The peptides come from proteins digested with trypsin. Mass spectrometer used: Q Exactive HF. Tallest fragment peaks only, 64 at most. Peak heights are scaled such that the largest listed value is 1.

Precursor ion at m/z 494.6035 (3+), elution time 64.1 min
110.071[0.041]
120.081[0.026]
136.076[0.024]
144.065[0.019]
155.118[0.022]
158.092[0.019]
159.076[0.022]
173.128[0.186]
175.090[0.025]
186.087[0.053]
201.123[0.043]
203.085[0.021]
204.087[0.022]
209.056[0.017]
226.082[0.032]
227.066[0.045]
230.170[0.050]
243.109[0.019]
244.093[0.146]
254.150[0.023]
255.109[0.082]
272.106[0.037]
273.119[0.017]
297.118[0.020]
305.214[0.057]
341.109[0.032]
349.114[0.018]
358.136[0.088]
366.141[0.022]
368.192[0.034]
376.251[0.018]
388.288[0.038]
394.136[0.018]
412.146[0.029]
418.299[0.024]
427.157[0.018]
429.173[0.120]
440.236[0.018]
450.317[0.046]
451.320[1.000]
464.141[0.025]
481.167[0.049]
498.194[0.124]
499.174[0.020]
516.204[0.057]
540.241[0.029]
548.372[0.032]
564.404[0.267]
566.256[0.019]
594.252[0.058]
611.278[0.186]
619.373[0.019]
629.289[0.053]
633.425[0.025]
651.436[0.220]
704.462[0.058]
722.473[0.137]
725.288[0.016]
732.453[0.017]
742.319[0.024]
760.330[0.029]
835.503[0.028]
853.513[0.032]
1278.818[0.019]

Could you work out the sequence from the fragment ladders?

Precursor (3+) at m/z 494.6035: neutral mass 1480.789 Da.

y series (read from the C-terminus; start 19.018, water plus a proton):
y1 451.320: +432.302 = K(+304.21)
y2 564.404: +113.084 = L/I
y3 651.436: +87.032 = S
y4 722.473: +71.037 = A
y5 853.513: +131.040 = M
Going from the last y ion to the whole peptide (MH+): 628.28 = a stretch of undetermined residues

Series: b; read from: N-terminus; start: a proton (1.007):
b2 244.093: +243.086 = a mass that would fit D + Q, or E + N, or G + W
b3 358.136: +114.043 = N
b4 429.173: +71.037 = A
b5 516.204: +87.031 = S
b6 629.289: +113.085 = L/I
b7 760.330: +131.041 = M

So far the sequence reads <243.086>NASLMASLK(tmtpro), with masses in place of the unread parts. L is written for L/I.

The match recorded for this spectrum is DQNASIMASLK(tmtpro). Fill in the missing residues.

The gap of 243.086 is DQ, calculated 243.086.
Whole peptide: calculated 1480.788 Da, measured 1480.789.

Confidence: very strong
Labelled peaks: y1 = 451.320, y2 = 564.404, y3 = 651.436, y4 = 722.473, y5 = 853.513, b2 = 244.093, b3 = 358.136, b4 = 429.173, b5 = 516.204, b6 = 629.289, b7 = 760.330, y3-18 = 633.425, y4-18 = 704.462, y5-18 = 835.503, b2-18 = 226.082, b2-17 = 227.066, b3-17 = 341.109, b4-17 = 412.146, b5-18 = 498.194, b5-17 = 499.174, b6-18 = 611.278, b7-18 = 742.319, internal NA-28 = 158.092, internal AS = 159.076, internal SI-28 = 173.128, internal MA-28 = 175.090, internal NA = 186.087, internal SI = 201.123, internal MA = 203.085, internal QN = 243.109, internal NAS-18 = 255.109, internal NAS = 273.119, cleaved tag = 305.214